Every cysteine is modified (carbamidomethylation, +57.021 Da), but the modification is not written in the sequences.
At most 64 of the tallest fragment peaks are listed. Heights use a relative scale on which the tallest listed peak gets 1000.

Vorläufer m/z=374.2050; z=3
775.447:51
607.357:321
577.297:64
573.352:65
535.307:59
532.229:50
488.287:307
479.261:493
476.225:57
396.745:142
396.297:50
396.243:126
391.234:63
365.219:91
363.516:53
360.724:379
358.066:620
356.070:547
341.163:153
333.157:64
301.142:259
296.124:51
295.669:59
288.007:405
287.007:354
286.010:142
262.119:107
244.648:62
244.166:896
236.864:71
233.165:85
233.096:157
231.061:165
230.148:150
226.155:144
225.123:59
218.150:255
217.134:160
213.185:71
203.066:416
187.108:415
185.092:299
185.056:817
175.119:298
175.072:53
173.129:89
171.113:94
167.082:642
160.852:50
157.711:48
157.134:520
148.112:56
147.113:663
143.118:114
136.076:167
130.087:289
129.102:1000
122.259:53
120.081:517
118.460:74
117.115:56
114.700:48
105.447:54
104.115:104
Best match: DDVALKNFAK
Assignment confidence: confident
Molecular formula: C50H81N13O16; Calculated mass: 1119.5924 Da; Taxon: Mus musculus; Observed mass: 1119.593 Da
Identified fragments: 129.10 -> y1-H2O, 147.11 -> y1, 120.08 -> F immonium, 479.26 -> y4, 203.07 -> a2, 360.72 -> y6²⁺, 607.36 -> y5, 130.09 -> y1-NH3, 218.15 -> y2, 231.06 -> b2, 396.24 -> y7²⁺, 365.22 -> y3, 333.16 -> int NFA, 295.67 -> y5-NH3²⁺

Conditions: Taxonomy: Mus musculus. The proteins were cleaved with trypsin. Instrument = Q Exactive HF. Charge deconvolution was applied to those fragments whose charge was readable.